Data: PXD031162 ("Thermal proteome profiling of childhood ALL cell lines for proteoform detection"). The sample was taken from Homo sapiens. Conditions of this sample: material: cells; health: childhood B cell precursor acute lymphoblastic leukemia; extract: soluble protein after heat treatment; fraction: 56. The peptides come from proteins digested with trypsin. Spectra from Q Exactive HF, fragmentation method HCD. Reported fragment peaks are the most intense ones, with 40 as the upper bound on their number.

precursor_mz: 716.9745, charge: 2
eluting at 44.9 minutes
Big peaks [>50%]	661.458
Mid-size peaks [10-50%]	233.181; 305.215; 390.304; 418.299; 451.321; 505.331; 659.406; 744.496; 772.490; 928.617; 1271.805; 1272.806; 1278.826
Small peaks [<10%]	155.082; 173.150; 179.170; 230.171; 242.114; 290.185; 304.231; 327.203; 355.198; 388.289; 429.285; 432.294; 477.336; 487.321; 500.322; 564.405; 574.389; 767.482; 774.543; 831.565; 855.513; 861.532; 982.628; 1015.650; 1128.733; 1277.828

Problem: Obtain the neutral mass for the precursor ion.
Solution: 1431.934 Da, where the mass equals 2 times (m/z − 1.00728).

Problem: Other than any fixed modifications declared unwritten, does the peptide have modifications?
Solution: Yes, record a TMTpro tag on the N-terminus and a TMTpro tag on K8.

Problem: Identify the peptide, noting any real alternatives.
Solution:
- (tmtpro)-LSPGIPLK(tmtpro) (prob. 99%)

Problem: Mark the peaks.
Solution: 451.321 -> y1+, 564.405 -> y2+, 661.458 -> y3+, 774.543 -> y4+, 831.565 -> y5+, 928.617 -> y6+, 1015.650 -> y7+, 418.299 -> b1+, 505.331 -> b2+, 659.406 -> b4+, 772.490 -> b5+, 982.628 -> b7+, 487.321 -> b2-H2O+, 390.304 -> a1+, 477.336 -> a2+, 574.389 -> a3+, 744.496 -> a5+, 155.082 -> int PG, 242.114 -> int SPG, 355.198 -> int SPGI, 305.215 -> cleaved tag

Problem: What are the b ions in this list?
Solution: b1, b2, b4, b5 and b7.

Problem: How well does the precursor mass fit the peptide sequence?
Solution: Against the calculated m/z of 716.9728, the error is +2.4 ppm.